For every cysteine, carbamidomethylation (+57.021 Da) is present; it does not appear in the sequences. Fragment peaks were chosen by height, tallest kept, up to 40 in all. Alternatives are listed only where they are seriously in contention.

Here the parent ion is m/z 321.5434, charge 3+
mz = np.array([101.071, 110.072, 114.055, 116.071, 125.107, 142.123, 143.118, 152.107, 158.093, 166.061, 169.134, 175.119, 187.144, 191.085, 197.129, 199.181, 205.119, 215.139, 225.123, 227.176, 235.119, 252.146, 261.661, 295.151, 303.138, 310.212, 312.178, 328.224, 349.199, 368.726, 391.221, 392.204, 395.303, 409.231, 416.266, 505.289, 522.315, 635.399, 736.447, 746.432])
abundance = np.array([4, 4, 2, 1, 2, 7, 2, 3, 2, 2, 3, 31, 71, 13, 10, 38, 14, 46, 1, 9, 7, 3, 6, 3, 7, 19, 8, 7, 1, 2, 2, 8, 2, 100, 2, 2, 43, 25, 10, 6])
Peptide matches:
#1 ILTLLPHR (prob. 99%)
Modifications: none; Precursor mass error: +1.1 ppm; Cleavages seen: 6 of 7; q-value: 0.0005
Ions assigned: 175.119 y1, 312.178 y2, 409.231 y3, 205.119 y3++, 522.315 y4, 261.661 y4++, 635.399 y5, 736.447 y6, 368.726 y6++, 227.176 b2, 328.224 b3, 158.093 y1-NH3, 295.151 y2-NH3, 391.221 y3-H2O, 392.204 y3-NH3, 505.289 y4-NH3, 416.266 y7-H2O++, 310.212 b3-H2O, 199.181 a2, 187.144 int(LT-CO), 197.129 int(LT-H2O), 215.139 int(LT), 235.119 int(PH), 110.072 immonium H

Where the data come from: The study's record names Homo sapiens and Burkholderia thailandensis. Sample conditions: extract: total lysate (input); fraction: gel band 9. Enzymatic digestion was performed using trypsin. Spectra were acquired on Q Exactive.